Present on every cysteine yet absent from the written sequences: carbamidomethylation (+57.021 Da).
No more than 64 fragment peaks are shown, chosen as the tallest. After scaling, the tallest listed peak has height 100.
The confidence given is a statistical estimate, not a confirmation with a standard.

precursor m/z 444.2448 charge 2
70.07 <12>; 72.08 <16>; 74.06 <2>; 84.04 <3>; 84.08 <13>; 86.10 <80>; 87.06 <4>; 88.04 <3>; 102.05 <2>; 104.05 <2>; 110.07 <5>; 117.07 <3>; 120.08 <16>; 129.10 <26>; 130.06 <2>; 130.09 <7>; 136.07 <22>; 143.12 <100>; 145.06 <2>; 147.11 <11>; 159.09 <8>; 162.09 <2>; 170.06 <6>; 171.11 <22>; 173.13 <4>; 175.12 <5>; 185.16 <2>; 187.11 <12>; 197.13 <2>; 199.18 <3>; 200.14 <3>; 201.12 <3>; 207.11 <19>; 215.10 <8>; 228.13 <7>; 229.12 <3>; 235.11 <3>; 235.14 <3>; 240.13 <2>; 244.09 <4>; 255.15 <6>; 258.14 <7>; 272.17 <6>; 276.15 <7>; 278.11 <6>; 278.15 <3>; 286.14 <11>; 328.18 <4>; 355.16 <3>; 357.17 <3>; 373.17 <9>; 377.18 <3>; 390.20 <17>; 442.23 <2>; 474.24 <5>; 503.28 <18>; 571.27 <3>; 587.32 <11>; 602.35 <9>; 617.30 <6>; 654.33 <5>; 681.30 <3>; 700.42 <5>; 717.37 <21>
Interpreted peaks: 147.11 [y(1)]; 276.15 [y(2)]; 390.20 [y(3)]; 503.28 [y(4)]; 602.35 [y(5)]; 717.37 [y(6)]; 171.11 [b(2)]; 286.14 [b(3)]; 129.10 [y(1)-H2O]; 130.09 [y(1)-NH3]; 373.17 [y(3)-NH3]; 143.12 [a(2)]; 258.14 [a(3)]; 187.11 [int DV-CO]; 201.12 [int LD-CO]; 215.10 [int DV]; 228.13 [int LN]; 229.12 [int LD]; 244.09 [int NE]; 328.18 [int LDV]; 357.17 [int LNE]; 442.23 [int DVLN]; 72.08 [imm. V]; 84.04 [imm. E-H2O]; 84.08 [imm. K-NH3]; 86.10 [imm. L/I]; 87.06 [imm. N]; 88.04 [imm. D]; 102.05 [imm. E]
First choice: GLDVLNEK [near certain]
Theoretical neutral mass: 886.4760 Da
Mass error: -1.1 ppm
Intensity explained: 69%
Cleavages seen: 6 of 7
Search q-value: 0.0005
Source protein: Dystrophin, isoforms A/C/F/G/H,Dystrophin-related protein 2,Utrophin,Dystrophin,Dystrophin, isoform E,Dystrophin, isoform B,Dystrophin, isoform D (MEDL_12106, A0A8S3QP07)
Residues: 227-234
Species: Mytilus edulis
Observed mass: 886.475 Da
Residues the ladder does not order: G1-L2

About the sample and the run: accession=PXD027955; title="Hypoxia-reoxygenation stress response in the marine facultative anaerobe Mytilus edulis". Taxon: Mytilus edulis. The sample was digested using trypsin. Mass spectrometer: Q Exactive.